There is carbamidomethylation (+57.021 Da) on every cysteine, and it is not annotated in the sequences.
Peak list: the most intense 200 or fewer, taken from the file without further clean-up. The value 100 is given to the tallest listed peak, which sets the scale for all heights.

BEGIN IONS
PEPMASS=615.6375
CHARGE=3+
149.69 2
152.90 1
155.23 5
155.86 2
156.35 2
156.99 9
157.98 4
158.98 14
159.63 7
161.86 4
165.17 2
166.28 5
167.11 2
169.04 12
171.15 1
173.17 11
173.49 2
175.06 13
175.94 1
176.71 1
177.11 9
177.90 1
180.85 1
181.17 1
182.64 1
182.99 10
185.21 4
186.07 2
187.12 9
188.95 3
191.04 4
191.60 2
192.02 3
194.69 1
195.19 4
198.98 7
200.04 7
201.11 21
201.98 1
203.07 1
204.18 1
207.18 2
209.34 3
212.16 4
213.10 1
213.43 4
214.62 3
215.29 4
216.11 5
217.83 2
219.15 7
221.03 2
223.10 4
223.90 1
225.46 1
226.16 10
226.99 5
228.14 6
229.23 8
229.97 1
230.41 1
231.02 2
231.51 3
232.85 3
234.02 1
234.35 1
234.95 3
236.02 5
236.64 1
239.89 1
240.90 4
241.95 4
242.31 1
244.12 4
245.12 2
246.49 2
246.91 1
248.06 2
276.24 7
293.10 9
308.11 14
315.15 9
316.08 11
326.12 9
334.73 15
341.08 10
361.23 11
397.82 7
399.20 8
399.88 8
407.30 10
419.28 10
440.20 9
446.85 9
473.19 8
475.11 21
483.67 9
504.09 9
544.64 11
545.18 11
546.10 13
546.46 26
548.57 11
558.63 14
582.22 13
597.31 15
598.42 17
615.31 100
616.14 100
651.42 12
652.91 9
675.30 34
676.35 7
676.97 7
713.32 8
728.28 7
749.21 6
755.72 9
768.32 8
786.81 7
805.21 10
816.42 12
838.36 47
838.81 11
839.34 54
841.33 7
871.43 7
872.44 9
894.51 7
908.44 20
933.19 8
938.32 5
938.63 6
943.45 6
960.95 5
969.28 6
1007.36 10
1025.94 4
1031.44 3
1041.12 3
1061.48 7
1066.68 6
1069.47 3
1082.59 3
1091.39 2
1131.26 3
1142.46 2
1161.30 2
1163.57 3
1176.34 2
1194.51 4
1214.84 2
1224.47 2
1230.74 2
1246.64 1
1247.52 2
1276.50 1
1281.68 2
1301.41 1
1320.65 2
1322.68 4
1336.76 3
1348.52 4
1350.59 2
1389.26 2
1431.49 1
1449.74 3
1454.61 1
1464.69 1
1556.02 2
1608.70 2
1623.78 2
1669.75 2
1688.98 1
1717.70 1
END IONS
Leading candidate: FKDIFQEVYEANWR (firm)
PTMs: none | Molecular formula: C87H121N21O24 | Error: +0.7 ppm | Explained intensity: 20% | Bond coverage: 10 of 13 | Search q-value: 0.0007 | Precursor neutral mass: 1843.891 Da
Annotated peaks: 838.36 -> y6; 675.30 -> y5; 546.46 -> y4; 475.11 -> y3; 908.44 -> b7; 158.98 -> W immonium; 175.06 -> y1; 651.42 -> b5; 361.23 -> y2; 1007.36 -> b8; 504.09 -> b4 or b8++; 326.12 -> b5++; 276.24 -> b2; 728.28 -> y11++; 676.35 -> y5 M+1; 676.97 -> b11-H2O++; 1194.51 -> y9; 248.06 -> a2; 1454.61 -> y11

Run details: The sample under study is from Arabidopsis thaliana. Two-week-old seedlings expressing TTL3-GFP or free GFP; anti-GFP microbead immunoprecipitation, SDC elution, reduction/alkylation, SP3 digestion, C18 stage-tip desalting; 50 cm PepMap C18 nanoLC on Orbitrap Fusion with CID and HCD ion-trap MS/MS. The peptides come from proteins digested with trypsin. Spectrometer: Orbitrap Fusion. Expect fragment mass errors of up to 0.5 m/z.